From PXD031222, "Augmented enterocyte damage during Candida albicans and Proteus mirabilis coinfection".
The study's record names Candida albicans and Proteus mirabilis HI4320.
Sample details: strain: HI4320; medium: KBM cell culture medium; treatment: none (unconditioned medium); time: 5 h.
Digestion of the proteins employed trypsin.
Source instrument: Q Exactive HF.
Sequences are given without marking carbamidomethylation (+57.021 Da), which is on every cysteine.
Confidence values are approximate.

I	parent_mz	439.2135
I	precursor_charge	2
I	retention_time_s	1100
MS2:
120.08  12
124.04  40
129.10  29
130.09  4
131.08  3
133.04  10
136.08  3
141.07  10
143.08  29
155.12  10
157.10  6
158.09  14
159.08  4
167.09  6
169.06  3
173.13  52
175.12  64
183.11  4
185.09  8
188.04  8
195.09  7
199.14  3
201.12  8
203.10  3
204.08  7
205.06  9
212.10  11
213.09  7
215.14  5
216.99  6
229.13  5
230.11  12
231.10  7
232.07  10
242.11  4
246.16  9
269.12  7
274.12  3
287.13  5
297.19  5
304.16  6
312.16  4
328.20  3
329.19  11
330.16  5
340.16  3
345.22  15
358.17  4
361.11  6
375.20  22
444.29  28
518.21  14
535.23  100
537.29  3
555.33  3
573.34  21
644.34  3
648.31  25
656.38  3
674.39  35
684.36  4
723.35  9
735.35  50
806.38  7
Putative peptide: AASICAER (confidence 99%)
Error: +0.1 ppm
Intensity explained: 57%
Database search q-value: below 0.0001
Protein match: Phosphate acetyltransferase (pta, B4EZE0)
Position in protein: 418-425
Species: Proteus mirabilis
Measured neutral mass: 876.412 Da
Ion assignments:
* 131.08 = internal AS-CO
* 133.04 = immonium C(cam)
* 141.07 = internal AS-H2O
* 143.08 = b2
* 158.09 = y1-NH3
* 159.08 = internal AS
* 173.13 = internal SI-CO
* 175.12 = y1
* 183.11 = internal SI-H2O
* 201.12 = internal SI
* 204.08 = internal CA-CO
* 212.10 = b3-H2O
* 230.11 = b3
* 232.07 = internal CA
* 274.12 = internal IC
* 287.13 = y2-NH3
* 304.16 = y2
* 358.17 = y3-NH3
* 375.20 = y3
* 518.21 = y4-NH3
* 535.23 = y4
* 648.31 = y5
* 735.35 = y6
* 806.38 = y7
Likely interfering peptide: GM[+15.9949]TEVVAR [z=2] - b2 205.06, y2 246.16, y3 345.22, y4 444.29, y5 573.34, y6 674.39